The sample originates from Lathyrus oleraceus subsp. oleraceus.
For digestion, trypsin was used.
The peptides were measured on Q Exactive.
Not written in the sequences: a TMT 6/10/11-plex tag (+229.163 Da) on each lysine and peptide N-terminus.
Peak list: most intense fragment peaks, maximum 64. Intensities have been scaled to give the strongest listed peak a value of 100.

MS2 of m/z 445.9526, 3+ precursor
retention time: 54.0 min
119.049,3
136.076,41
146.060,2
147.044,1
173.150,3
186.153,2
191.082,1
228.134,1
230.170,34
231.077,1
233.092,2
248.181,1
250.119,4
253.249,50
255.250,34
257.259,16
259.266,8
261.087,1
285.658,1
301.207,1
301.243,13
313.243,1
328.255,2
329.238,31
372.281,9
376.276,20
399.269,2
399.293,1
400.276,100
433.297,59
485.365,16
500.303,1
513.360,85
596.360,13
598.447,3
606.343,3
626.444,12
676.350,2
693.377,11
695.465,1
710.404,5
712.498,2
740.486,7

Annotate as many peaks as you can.
136.076 → imm(Y)
228.134 → internal-IN
230.170 → cleaved tag
301.243 → a(1)
329.238 → b(1)
372.281 → a(2)
376.276 → y(1)
400.276 → b(2)
433.297 → y(2)
485.365 → a(3)
513.360 → b(3)
596.360 → y(3)
598.447 → a(4)
626.444 → b(4)
693.377 → y(4)-NH3
710.404 → y(4)
740.486 → b(5)

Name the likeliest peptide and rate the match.
1) VALINYGK 0.99

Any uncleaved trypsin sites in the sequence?
Zero missed sites.

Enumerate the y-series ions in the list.
y1, y2, y3 and y4.

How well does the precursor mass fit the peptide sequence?
Since the calculated m/z is 445.9515, the error works out to +2.4 ppm.